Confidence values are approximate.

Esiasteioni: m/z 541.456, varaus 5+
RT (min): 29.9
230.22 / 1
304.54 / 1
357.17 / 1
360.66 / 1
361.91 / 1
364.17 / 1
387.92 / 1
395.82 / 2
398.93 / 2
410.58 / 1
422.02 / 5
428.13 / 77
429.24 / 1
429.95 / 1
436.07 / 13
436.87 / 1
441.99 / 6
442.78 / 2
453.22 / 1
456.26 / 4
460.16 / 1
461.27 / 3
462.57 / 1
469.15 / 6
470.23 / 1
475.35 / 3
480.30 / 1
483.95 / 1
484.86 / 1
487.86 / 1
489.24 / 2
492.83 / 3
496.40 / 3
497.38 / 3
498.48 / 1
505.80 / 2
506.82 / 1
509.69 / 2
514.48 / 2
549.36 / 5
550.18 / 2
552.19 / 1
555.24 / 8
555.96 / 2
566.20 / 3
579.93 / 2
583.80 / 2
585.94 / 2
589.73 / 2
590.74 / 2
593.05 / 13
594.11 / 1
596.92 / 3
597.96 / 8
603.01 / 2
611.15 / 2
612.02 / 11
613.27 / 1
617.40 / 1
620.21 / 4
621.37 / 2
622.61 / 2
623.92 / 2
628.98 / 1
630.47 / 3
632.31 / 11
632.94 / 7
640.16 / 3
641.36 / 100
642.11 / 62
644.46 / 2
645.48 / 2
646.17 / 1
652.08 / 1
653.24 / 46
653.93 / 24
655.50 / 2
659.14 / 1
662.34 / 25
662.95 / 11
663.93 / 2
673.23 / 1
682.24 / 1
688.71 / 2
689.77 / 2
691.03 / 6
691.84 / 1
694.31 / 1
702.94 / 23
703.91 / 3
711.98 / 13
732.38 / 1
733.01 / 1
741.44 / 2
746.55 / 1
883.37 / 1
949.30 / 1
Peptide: LLHGHM[+15.9949]DEC[+57.0215]LTVPSGEHGEEQRR, 0.99
Modifications: oxidation on M6 and carbamidomethylation on C9 | Formula: C110H175N37O39S2 | Backbone bonds with an ion: 5 of 22 | Protein match: Ryanodine receptor 2 (Ryr2, E9Q401) | Location: 236-258
Assignments: 456.26 = y7^2 | 593.05 = y10^2 | 641.36 = y11^2 | 428.13 = y11^3 | 691.03 = y12^2 | 741.44 = y13^2 | 612.02 = b10^2 | 662.34 = b11^2 | 711.98 = b12^2 | 632.31 = y11-H2O^2 | 653.24 = b11-H2O^2 | 436.07 = b11-H2O^3 | 702.94 = b12-H2O^2 | 555.24 = b9^2 or b15^3

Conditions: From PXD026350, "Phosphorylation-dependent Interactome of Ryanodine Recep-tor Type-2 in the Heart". Sample origin: Mus musculus. Sample details: material: heart ventricle lysate. Proteolysis was carried out with trypsin. MS2 spectra: CID, acquired on LTQ Orbitrap Discovery. Expect fragment mass errors of up to 0.5 m/z.